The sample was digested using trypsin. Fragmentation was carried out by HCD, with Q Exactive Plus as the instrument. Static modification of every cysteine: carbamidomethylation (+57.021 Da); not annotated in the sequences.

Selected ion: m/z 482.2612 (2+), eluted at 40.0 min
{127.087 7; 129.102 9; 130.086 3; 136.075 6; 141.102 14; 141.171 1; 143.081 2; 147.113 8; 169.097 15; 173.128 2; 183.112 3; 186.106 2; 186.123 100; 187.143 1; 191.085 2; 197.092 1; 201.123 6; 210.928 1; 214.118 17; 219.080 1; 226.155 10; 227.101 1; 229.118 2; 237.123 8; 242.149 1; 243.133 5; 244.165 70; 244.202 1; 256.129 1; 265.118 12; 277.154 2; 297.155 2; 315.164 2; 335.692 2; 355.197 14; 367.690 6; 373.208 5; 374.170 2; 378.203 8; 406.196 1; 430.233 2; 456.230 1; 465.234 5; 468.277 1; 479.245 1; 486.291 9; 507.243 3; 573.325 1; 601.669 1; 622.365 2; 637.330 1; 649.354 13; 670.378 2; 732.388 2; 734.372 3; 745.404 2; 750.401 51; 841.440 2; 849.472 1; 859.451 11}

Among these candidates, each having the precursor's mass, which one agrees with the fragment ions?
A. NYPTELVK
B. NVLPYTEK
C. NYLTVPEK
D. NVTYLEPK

D: NVTYLEPK.

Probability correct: 99%
Identified fragments: {"y1": 147.113, "y2": 244.165, "y3": 373.208, "y4": 486.291, "y5": 649.354, "y6": 750.401, "y7": 849.472, "b2": 214.118, "b3": 315.164, "y1-H2O": 129.102, "y1-NH3": 130.086, "y2-H2O": 226.155, "y3-H2O": 355.197, "y4-H2O": 468.277, "y6-H2O": 732.388, "b2-NH3": 197.092, "b3-H2O": 297.155, "a2": 186.123, "internal-VT-CO": 173.128, "internal-VT-H2O": 183.112, "internal-VT": 201.123, "internal-EP": 227.101, "internal-TY-CO": 237.123, "internal-LE": 243.133, "internal-TY": 265.118, "internal-YL": 277.154, "internal-TYL": 378.203, "internal-YLE": 406.196, "internal-TYLE": 507.243, "Imm-Y": 136.075}